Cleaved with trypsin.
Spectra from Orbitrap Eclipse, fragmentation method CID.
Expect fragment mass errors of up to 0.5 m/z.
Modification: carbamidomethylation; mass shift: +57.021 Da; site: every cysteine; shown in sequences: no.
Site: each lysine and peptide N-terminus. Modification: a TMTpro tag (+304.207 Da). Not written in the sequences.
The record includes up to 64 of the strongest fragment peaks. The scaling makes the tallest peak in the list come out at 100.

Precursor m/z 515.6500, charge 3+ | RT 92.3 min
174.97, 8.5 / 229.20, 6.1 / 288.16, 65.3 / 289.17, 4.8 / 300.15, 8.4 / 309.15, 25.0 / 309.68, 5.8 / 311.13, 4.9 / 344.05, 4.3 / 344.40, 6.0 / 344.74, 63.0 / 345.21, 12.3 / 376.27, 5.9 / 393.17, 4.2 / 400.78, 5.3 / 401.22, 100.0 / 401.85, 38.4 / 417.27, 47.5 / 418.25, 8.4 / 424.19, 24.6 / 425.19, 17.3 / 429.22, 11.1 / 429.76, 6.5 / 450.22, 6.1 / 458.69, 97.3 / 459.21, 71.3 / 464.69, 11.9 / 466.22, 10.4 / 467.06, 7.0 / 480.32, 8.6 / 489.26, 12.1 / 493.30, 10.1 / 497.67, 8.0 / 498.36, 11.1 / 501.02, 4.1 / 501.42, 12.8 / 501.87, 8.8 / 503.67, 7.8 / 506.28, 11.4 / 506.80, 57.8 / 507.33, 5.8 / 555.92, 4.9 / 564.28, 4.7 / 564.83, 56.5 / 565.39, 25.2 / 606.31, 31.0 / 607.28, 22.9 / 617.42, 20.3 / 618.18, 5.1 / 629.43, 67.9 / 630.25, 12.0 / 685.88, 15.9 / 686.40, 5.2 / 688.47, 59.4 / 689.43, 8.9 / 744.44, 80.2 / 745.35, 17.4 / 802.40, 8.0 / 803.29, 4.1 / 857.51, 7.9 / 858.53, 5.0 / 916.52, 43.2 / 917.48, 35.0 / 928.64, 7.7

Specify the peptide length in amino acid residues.
Number of residues: 11.

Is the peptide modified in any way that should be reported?
Negative.

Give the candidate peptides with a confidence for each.
ALQALDIVEIR
Confidence: very strong

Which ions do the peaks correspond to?
y2 288.16 | b1 376.27 | b5++ 401.22 | y3 417.27 | y3 iso1 418.25 | y7++ 429.22 | b6++ 458.69 | y8++ 464.69 | b2 489.26 | y4-H2O 498.36 | b8-H2O++ 555.92 | b8++ 564.83 | b3 617.42 | y5 or b9++ 629.43 | b10++ 685.88 | b4 688.47 | b4 iso1 689.43 | y6 744.44 | y6 iso1 745.35 | y7 857.51 | y7 iso1 858.53 | b6 916.52 | y8 928.64